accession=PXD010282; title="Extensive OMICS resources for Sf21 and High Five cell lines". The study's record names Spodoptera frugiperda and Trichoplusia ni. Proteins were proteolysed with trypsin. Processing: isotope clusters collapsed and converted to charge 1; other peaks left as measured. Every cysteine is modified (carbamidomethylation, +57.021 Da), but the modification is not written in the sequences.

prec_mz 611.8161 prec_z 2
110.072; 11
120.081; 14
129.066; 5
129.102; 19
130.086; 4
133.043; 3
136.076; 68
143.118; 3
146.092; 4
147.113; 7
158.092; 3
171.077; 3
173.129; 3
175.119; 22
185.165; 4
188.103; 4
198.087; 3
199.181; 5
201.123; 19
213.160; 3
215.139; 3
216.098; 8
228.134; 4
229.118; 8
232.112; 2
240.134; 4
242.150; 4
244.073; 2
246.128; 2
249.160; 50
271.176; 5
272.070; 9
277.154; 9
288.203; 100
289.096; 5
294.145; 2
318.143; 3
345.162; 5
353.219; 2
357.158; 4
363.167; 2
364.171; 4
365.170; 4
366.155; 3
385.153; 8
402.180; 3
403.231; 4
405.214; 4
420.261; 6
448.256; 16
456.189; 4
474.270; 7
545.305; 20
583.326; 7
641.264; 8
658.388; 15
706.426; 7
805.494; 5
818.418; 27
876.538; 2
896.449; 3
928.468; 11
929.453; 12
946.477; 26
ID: YIQCLAADIR
Confidence: 0.99
Mass error: +0.0 ppm
Share of listed intensity explained: 67%
Bond coverage: 8 of 9
Precursor neutral mass: 1221.618 Da
Residues whose order the peaks leave open: Y1-I2
Fragment matches:
- imm. C(cam), 133.043
- imm. Y, 136.076
- y1-NH3, 158.092
- y1, 175.119
- int(DI-CO), 201.123
- int(DI), 229.118
- int(IQ), 242.150
- a2, 249.160
- y2-NH3, 271.176
- b2, 277.154
- y2, 288.203
- int(QC), 289.096
- int(CLA), 345.162
- int(IQC), 402.180
- y3, 403.231
- b3, 405.214
- y4, 474.270
- y5, 545.305
- y6, 658.388
- y7, 818.418
- y8-H2O, 928.468
- y8-NH3, 929.453
- y8, 946.477